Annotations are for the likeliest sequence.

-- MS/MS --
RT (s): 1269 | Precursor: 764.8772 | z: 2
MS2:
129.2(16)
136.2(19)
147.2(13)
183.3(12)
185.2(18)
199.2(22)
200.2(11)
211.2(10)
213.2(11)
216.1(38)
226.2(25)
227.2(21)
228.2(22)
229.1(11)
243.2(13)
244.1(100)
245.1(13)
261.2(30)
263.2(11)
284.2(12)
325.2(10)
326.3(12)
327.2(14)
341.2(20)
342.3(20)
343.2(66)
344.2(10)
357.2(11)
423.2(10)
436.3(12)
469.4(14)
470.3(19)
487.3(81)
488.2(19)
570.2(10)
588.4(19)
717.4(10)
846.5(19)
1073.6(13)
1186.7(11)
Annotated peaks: 147.2 (y1+); 261.2 (y2+); 487.3 (y4+); 588.4 (y5+); 717.4 (y6+); 846.5 (y7+); 1073.6 (y9+); 1186.7 (y10+); 244.1 (b2+); 343.2 (b3+); 570.2 (b5+); 129.2 (y1-H2O+); 243.2 (y2-H2O+); 469.4 (y4-H2O+); 470.3 (y4-NH3+); 226.2 (b2-H2O+); 325.2 (b3-H2O+); 326.3 (b3-NH3+); 216.1 (a2+); 488.2 (y4+ 13C)
Leading candidate: NEVLNIEETPENK - 99%
PTMs: none; Formula: C64H105N17O26; Calculated mass: 1527.7417 Da; Precursor error: -1.2 ppm; Share of listed intensity explained: 65%; From protein: Uncharacterized protein LOC725662 isoform X1 (LOC725662, A0A7M7MVK3); Protein positions: 2827-2839; Protein's organism: Apis mellifera; Observed mass: 1527.740 Da

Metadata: The sample under study is from Apis mellifera. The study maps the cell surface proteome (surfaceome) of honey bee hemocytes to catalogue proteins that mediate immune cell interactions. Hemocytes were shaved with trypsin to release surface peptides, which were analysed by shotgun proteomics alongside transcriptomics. The sample: material: hemocytes; extract: cell-surface tryptic shaving peptides. Protease: trypsin. Instrument: Orbitrap Exploris 240; fragmentation: HCD. Fragment tolerance: 0.5 m/z.